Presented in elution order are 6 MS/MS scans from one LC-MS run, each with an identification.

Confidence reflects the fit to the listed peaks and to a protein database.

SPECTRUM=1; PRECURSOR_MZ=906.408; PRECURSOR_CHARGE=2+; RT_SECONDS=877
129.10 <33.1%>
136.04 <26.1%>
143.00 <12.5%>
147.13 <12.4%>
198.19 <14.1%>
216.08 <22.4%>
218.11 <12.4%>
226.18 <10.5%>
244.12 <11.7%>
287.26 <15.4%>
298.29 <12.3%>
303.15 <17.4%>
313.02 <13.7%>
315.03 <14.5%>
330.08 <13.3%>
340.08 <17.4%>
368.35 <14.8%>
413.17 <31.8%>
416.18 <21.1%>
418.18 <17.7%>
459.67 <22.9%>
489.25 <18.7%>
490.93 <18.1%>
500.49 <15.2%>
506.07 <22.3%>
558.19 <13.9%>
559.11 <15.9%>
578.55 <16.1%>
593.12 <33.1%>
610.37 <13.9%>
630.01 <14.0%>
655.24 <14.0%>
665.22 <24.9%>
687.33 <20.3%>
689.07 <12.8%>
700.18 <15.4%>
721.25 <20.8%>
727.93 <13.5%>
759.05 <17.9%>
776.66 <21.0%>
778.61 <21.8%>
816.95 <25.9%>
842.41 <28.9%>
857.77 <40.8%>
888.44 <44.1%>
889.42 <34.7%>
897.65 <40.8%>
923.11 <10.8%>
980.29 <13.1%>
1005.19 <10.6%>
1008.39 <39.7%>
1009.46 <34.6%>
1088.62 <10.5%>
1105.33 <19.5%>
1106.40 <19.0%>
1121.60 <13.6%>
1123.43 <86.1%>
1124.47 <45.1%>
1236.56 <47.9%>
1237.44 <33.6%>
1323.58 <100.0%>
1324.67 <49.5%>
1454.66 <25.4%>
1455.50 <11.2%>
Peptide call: AATNMSLDTGEQSSNSAK (prob. 99%)
Modified residues: none
Chemical formula: C70H118N22O32S
Monoisotopic mass: 1810.8003 Da
What each peak is: 147.13: y1 +K | 218.11: y2 +A | 506.07: y5 +SNS | 593.12: y6 +S | 721.25: y7 +Q | 1008.39: y10 +TGE | 1123.43: y11 +D | 1236.56: y12 +L | 1323.58: y13 +S | 1454.66: y14 +M | 727.93: y14++ | 143.00: b2 +AA | 244.12: b3 +T | 489.25: b5 +NM | 129.10: y1-H2O | 226.18: b3-H2O | 340.08: b4-H2O | 558.19: b6-H2O | 559.11: b6-NH3 | 216.08: a3 | 330.08: a4 | 897.65: precursor-H2O++ | 1124.47: y11 M+1 | 1237.44: y12 M+1 | 1324.67: y13 M+1 | 1455.50: y14 M+1

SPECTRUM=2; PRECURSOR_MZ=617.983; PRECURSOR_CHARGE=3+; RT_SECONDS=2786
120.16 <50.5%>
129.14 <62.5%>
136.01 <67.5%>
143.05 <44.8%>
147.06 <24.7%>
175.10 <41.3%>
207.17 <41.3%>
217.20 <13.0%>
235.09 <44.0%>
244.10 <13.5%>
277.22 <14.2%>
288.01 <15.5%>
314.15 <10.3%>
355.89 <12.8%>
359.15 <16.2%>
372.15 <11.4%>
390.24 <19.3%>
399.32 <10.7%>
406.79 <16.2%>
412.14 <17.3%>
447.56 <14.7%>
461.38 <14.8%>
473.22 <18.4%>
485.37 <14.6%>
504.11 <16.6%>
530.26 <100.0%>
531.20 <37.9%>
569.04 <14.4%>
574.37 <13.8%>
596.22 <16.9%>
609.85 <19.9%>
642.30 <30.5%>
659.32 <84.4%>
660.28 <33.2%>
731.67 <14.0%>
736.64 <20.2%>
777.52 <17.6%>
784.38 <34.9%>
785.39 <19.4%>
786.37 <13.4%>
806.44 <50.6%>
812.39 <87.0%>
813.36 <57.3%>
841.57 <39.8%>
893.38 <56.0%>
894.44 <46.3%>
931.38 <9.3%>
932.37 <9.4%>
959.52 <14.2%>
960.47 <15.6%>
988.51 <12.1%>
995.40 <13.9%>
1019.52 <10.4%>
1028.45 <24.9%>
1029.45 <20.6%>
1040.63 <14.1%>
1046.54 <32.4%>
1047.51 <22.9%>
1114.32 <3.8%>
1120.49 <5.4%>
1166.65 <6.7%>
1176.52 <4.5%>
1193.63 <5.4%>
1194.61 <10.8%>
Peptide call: AVIRENEFSFEGNAIR (prob. 99%)
Modified residues: none
Chemical formula: C81H126N24O26
Monoisotopic mass: 1850.9275 Da
What each peak is: 175.10: y1 +R | 359.15: y3 +AI | 473.22: y4 +N | 530.26: y5 +G | 659.32: y6 +E | 806.44: y7 +F | 893.38: y8 +S | 447.56: y8++ | 1040.63: y9 +F | 642.30: y11++ +NE | 841.57: y14++ +IRE | 812.39: b7 | 406.79: b7++ | 959.52: b8 +F | 1046.54: b9 +S | 1193.63: b10 +F | 1028.45: b9-H2O | 1176.52: b10-NH3 | 143.05: a2 | 120.16: immonium F | 531.20: y5 M+1 | 660.28: y6 M+1 | 813.36: b7 M+1 | 1029.45: b9-H2O M+1 | 1047.51: b9 M+1

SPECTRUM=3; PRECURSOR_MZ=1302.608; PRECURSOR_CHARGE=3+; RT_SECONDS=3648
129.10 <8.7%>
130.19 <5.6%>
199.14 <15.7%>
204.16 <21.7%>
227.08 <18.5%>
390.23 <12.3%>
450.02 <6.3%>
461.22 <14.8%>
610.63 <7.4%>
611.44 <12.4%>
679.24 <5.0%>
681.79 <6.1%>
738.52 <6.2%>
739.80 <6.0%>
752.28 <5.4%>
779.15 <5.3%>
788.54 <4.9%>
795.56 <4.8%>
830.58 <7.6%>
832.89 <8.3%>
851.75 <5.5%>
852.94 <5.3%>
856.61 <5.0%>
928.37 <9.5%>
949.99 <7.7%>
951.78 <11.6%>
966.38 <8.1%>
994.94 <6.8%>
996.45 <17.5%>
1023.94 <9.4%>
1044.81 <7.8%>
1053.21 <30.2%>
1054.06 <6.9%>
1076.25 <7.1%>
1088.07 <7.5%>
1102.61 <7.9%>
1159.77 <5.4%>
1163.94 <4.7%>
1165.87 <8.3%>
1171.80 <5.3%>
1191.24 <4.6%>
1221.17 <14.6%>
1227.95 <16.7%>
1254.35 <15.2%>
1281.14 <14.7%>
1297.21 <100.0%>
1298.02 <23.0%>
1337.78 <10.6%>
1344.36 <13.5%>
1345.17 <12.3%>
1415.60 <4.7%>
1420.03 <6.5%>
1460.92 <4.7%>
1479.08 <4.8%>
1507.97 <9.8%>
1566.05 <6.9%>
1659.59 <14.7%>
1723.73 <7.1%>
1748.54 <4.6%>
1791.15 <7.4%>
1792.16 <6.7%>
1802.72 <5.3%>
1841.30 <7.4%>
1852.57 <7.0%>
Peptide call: LLVSMCQGNRDENQNVNAQQAEQDAQRLYQAGEGK (prob. 99%)
Modified residues: none
Chemical formula: C158H257N53O59S2
Monoisotopic mass: 3904.8181 Da
What each peak is: 204.16: y2 +GK | 390.23: y4 +GE | 461.22: y5 +A | 752.28: y7 +YQ | 832.89: y15++ | 996.45: y18++ +AQQ | 1053.21: y19++ +N | 1159.77: y21++ +NV | 227.08: b2 +LL | 1102.61: b10 | 1659.59: b29++ | 1254.35: b34+++ | 129.10: y1-H2O | 928.37: b9-H2O | 199.14: a2 | 951.78: y17-H2O++ or y17-NH3++

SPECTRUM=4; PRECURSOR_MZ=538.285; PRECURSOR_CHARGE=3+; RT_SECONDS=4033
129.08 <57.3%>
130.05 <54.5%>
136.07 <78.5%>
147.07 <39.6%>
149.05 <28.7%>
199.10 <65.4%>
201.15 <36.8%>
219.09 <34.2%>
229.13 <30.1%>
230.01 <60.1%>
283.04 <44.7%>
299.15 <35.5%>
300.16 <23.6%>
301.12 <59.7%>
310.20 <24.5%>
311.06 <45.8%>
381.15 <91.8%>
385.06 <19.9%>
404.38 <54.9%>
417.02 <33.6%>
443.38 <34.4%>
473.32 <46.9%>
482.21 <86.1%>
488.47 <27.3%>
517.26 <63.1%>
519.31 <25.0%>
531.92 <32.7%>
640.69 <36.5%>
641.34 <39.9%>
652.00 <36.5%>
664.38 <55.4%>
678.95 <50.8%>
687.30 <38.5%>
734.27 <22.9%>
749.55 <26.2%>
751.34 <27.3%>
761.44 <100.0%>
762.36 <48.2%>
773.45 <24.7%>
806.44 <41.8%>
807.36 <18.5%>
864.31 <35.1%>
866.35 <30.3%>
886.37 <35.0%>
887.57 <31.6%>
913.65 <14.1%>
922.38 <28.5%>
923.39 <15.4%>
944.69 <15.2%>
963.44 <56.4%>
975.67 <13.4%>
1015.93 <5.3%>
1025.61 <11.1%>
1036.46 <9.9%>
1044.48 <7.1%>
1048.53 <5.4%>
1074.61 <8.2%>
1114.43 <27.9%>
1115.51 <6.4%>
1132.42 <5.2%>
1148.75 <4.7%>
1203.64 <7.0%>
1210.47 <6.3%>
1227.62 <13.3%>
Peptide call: YM(ox)VEVDVPFLTRK (prob. 99%)
Modified residues: oxidation on M2
Chemical formula: C74H117N17O21S
Monoisotopic mass: 1611.8331 Da
What each peak is: 147.07: y1 +K | 404.38: y3 +TR | 517.26: y4 +L | 664.38: y5 +F | 761.44: y6 +P | 381.15: y6++ | 975.67: y8 +DV | 488.47: y8++ | 1074.61: y9 +V | 1203.64: y10 +E | 652.00: y11++ +V | 311.06: b2 +YM(ox) | 734.27: b12++ | 129.08: y1-H2O | 283.04: a2 | 136.07: immonium Y | 762.36: y6 M+1

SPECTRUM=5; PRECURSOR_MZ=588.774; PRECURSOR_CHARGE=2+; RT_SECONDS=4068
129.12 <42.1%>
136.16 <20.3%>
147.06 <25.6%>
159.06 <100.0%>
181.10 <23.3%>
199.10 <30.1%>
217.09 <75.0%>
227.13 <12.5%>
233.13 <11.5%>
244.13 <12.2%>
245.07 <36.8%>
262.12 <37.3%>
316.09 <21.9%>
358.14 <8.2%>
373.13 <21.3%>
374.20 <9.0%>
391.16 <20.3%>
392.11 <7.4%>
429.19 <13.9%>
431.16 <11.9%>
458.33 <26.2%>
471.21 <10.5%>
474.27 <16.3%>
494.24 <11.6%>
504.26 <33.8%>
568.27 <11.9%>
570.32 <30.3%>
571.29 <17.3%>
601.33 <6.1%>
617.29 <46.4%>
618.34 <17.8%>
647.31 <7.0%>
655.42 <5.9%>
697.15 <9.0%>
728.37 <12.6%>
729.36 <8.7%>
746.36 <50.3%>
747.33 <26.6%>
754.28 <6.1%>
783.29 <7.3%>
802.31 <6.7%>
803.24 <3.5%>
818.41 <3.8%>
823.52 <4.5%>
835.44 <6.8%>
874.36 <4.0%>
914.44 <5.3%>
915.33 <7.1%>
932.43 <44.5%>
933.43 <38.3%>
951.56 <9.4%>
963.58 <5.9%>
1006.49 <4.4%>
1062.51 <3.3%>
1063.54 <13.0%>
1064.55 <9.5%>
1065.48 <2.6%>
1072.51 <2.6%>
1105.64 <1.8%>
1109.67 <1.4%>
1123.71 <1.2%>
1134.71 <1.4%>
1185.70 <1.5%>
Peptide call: DEWELLEDK (prob. 99%)
Modified residues: none
Chemical formula: C52H77N11O20
Monoisotopic mass: 1175.5346 Da
What each peak is: 147.06: y1 +K | 262.12: y2 +D | 391.16: y3 +E | 504.26: y4 +L | 617.29: y5 +L | 746.36: y6 +E | 932.43: y7 +W | 245.07: b2 +DE | 431.16: b3 +W | 129.12: y1-H2O | 244.13: y2-H2O | 373.13: y3-H2O | 728.37: y6-H2O | 914.44: y7-H2O | 227.13: b2-H2O | 217.09: a2 | 159.06: immonium W | 392.11: y3 M+1 | 618.34: y5 M+1 | 747.33: y6 M+1

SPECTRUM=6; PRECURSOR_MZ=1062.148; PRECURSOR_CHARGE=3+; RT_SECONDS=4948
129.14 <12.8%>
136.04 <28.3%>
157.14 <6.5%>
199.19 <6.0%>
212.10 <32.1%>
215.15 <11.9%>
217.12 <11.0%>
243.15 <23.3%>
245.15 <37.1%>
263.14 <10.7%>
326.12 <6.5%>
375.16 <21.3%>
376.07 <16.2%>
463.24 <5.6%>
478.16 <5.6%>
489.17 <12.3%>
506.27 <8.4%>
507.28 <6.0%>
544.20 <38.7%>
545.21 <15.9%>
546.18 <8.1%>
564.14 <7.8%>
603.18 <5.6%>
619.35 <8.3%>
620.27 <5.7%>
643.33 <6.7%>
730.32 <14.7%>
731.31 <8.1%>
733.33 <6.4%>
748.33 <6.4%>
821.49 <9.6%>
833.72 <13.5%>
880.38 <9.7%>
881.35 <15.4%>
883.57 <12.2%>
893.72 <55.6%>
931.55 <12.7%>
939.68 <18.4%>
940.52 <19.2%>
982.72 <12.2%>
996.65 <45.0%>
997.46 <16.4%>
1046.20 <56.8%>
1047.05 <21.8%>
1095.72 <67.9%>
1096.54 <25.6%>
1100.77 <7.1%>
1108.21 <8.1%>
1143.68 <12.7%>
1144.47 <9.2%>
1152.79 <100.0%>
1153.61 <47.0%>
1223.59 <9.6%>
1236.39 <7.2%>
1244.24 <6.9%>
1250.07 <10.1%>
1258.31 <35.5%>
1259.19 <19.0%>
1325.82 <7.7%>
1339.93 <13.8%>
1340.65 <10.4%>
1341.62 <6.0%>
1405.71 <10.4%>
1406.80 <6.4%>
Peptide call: TMDDTKETGEDAAEDRILVVNPNYMLED (prob. 99%)
Modified residues: none
Chemical formula: C132H210N34O53S2
Monoisotopic mass: 3183.4224 Da
What each peak is: 263.14: y2 +ED | 881.35: y7 | 463.24: b4 | 564.14: b5 +T | 821.49: b7 +KE | 1108.21: b10 +TGE | 1223.59: b11 +D | 883.57: b16++ | 996.65: b18++ +IL | 1046.20: b19++ +V | 1095.72: b20++ +V | 1152.79: b21++ +N | 1258.31: b23++ +PN | 1339.93: b24++ +Y | 893.72: b24+++ | 489.17: y4-H2O | 215.15: b2-H2O | 1143.68: b21-H2O++ | 136.04: immonium Y

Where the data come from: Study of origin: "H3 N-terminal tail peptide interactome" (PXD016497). This one is from Xenopus laevis. Sample conditions: material: egg extract; extract: biotinylated H3.3 N-terminal tail peptide pull-down, streptavidin beads. Proteolysis was carried out with trypsin. The instrument in this experiment was Orbitrap Fusion; ions were fragmented by HCD. Low-resolution MS/MS; allow 0.5 m/z on fragment masses.